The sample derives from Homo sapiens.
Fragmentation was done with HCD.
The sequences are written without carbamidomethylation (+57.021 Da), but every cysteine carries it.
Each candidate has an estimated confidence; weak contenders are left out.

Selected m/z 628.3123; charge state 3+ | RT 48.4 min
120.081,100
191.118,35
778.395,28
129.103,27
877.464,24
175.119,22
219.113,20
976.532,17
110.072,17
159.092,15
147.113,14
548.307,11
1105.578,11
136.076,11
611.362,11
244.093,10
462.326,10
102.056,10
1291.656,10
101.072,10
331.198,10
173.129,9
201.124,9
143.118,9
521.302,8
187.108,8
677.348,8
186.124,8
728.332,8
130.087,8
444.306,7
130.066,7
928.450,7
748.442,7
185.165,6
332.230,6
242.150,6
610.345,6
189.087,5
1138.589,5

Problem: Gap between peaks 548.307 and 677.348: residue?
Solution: The two peaks differ by 129.041; this matches glutamate (E), residue mass 129.043.

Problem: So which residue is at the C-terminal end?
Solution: It is lysine (K).

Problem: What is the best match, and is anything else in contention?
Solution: FATSGQWEVVTESEGKK (99%)

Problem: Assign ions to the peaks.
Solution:
m/z 120.08: imm. F
m/z 191.12: a2
m/z 778.40: y7
m/z 129.10: y1-H2O
m/z 877.46: y8
m/z 219.11: b2
m/z 976.53: y9
m/z 159.09: imm. W
m/z 147.11: y1
m/z 548.31: y5
m/z 1105.58: y10
m/z 102.06: imm. E
m/z 1291.66: y11
m/z 101.07: imm. Q
m/z 173.13: internal-VT-CO
m/z 201.12: internal-VT
m/z 677.35: y6
m/z 186.12: internal-GK
m/z 130.09: y1-NH3
m/z 332.23: y3
m/z 189.09: internal-TS

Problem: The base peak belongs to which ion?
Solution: m/z 120.081: imm. F, the immonium ion of phenylalanine.

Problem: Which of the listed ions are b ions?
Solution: b2.

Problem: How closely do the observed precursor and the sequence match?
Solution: m/z calculated: 628.3109. Resulting error: +2.2 ppm.